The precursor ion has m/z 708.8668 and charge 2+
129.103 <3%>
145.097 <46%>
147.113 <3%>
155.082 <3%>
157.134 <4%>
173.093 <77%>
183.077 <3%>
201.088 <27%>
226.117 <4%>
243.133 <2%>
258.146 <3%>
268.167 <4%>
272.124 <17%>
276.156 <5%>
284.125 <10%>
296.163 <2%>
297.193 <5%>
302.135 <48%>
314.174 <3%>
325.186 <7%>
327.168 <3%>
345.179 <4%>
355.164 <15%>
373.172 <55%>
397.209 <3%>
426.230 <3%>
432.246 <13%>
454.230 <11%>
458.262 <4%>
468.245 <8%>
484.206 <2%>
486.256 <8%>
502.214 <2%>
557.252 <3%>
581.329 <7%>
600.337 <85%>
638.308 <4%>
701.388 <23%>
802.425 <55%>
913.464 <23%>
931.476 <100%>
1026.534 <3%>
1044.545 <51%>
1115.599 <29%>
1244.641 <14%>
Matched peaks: y1-H2O = 129.103; a2 = 145.097; y1 = 147.113; b2-H2O = 155.082; b2 = 173.093; internal AE-H2O = 183.077; internal AE = 201.088; internal PAG = 226.117; internal IE = 243.133; y2-H2O = 258.146; internal AEA = 272.124; y2 = 276.156; b3-H2O = 284.125; internal EAI-H2O = 296.163; b3 = 302.135; internal EAI = 314.174; internal PAGV = 325.186; internal TPAG = 327.168; a4 = 345.179; b4-H2O = 355.164; b4 = 373.172; y4 = 432.246; internal PAGVE = 454.230; a5 = 458.262; b5-H2O = 468.245; b5 = 486.256; y6 = 600.337; y7 = 701.388; y8 = 802.425; y9-H2O = 913.464; y9 = 931.476; y11 = 1115.599; y12 = 1244.641
Possible sequences:
1. TAEAIETTPAGVEK (99%)
Formula: C60H101N15O24
Intensity explained: 89%
Bond coverage: 10 of 13
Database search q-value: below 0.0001
Protein: Probable cytosol aminopeptidase (pepA, Q57E51)
Residues: 60-73
Protein's organism: Brucella abortus
Order not shown by the fragments: T1-A2, P9-A10, G11-V12

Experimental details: The origin of the sample is Brucella abortus. Conditions of this sample: strain: 104-M; material: cells. The peptides result from digestion with trypsin. Instrument | Q Exactive.